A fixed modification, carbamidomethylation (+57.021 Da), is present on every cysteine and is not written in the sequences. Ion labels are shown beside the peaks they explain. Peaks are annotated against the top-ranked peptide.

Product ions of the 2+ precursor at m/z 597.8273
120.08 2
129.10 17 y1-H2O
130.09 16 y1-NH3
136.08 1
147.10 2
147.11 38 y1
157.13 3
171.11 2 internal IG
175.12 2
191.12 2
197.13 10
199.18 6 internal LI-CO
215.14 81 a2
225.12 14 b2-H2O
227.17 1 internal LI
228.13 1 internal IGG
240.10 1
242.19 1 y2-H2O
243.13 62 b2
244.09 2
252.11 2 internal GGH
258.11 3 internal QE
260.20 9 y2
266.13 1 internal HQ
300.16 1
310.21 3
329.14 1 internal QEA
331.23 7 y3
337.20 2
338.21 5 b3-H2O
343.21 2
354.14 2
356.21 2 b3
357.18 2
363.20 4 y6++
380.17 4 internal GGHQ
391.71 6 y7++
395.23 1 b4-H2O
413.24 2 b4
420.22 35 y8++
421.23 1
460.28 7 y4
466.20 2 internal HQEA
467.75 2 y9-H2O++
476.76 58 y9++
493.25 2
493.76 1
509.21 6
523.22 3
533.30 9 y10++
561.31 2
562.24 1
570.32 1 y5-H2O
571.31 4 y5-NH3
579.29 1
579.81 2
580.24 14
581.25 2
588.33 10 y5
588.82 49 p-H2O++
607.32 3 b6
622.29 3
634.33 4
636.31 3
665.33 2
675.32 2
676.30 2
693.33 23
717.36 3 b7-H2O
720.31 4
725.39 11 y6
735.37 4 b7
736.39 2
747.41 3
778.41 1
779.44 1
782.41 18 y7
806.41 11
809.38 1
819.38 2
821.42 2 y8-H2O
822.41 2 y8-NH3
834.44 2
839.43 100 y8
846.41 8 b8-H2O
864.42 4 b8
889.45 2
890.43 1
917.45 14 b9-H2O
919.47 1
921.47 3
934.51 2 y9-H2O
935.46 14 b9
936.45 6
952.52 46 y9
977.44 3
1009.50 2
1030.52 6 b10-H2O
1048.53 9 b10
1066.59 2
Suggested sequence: ELIGGHQEAIK
Probability correct: 0.99
Could also be: nothing close
Elemental formula: C52H87N15O17; Theoretical neutral mass: 1193.6404 Da; Share of listed intensity explained: 81%; Cleavages seen: 10 of 10; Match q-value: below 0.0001; Protein: HoloCentric chromosome binding Protein (hcp-1, O76447)

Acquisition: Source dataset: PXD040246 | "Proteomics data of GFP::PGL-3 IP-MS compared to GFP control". The sample comes from Caenorhabditis elegans. Peptides were generated by digestion with trypsin. The fragmentation method was HCD, and the measurements were made on Orbitrap Exploris 480.